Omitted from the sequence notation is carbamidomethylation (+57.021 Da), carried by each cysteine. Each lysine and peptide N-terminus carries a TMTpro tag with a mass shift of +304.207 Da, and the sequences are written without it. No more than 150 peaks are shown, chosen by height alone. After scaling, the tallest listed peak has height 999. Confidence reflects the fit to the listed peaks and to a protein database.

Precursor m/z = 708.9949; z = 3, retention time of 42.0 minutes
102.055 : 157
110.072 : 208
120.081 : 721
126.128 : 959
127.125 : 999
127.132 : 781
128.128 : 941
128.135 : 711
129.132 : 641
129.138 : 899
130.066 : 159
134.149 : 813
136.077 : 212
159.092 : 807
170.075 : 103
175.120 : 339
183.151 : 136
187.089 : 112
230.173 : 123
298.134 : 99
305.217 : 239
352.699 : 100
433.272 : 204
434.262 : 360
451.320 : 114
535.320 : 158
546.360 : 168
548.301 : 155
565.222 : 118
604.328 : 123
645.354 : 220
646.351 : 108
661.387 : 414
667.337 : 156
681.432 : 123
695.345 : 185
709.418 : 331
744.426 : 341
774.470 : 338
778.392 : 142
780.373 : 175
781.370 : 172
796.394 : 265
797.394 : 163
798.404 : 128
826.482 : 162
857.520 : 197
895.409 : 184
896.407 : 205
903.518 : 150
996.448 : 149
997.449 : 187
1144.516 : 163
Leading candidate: ETCTWFTDNYEQAR
How sure: 0.90
Could also be: none
Chemical formula: C86[13C]7H134N22[15N]2O31S; Precursor mass error: +4.0 ppm; Explained intensity: 70%; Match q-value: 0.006; Protein match: GDP-L-fucose synthase (Gfus, P23591); Position in protein: 307-320; Observed mass: 2123.963 Da; Stretches of unproven order: T2-C3, W5-F6, N9-A13
Explained peaks: 102.06 -> Imm-E, 120.08 -> Imm-F, 126.13 -> reporter ion, 127.13 -> reporter ion, 127.13 -> reporter ion, 128.13 -> reporter ion, 128.14 -> reporter ion, 129.13 -> reporter ion, 129.14 -> reporter ion, 134.15 -> reporter ion, 136.08 -> Imm-Y, 159.09 -> Imm-W, 175.12 -> y1, 305.22 -> tag ion, 434.26 -> b1, 695.35 -> b3, 780.37 -> y6, 781.37 -> y6 iso1, 796.39 -> b4, 797.39 -> b4 iso1, 798.40 -> b4 iso2, 895.41 -> y7, 896.41 -> y7 iso1, 996.45 -> y8, 997.45 -> y8 iso1

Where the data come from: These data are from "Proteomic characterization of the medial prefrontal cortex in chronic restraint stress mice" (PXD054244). The sample material stems from Mus musculus. The sample: material: medial prefrontal cortex. Proteins were digested with trypsin. The measurements were made on Orbitrap Fusion Lumos.